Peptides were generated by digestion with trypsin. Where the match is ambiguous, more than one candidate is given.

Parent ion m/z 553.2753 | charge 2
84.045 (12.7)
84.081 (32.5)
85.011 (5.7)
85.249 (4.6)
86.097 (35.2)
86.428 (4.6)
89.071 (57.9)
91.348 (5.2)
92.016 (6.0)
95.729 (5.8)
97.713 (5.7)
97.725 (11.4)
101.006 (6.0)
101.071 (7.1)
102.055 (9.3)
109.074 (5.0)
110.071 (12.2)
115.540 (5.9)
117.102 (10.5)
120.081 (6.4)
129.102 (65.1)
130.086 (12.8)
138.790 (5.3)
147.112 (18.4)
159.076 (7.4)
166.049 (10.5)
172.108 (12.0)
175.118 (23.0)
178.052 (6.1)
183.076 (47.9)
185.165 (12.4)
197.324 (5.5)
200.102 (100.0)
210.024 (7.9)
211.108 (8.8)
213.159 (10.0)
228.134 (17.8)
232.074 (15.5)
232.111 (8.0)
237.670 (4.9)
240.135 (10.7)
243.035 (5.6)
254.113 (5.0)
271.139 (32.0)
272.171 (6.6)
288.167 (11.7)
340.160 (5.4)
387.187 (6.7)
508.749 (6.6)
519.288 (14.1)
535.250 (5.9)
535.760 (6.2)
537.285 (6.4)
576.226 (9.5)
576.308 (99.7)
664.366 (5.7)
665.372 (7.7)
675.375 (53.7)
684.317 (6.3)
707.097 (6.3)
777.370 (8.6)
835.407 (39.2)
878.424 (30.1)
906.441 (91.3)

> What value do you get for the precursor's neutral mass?
1104.536 Da, found by subtracting 1.00728 from the m/z and multiplying the difference by 2.

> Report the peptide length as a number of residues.
Number of residues: 11.

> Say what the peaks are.
y1 +R 175.118
y5 519.288
y6 +G 576.308
y7 +V 675.375
y8 +C[+57.0215] 835.407
y9 +A 906.441
b2 +AQ 200.102
b3 +A 271.139
y10-H2O++ 508.749
b2-NH3 183.076
b3-NH3 254.113
a2 172.108
GT internal 159.076
AC[+57.0215] internal 232.074
imm. Q-NH3 84.045
imm. Q 101.071

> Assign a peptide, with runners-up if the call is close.
AQAC[+57.0215]VGGTSVR (confidence 99%)

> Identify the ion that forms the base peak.
The annotation at m/z 200.102 is b2, which stands for the first 2 residues (AQ), charge 1+.

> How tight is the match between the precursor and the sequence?
The expected m/z is 553.2746, making the error +1.3 ppm.

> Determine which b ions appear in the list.
b2 and b3.

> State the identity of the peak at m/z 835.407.
For m/z 835.407, the assignment is y8: the last 8 residues (CVGGTSVR), charge 1+.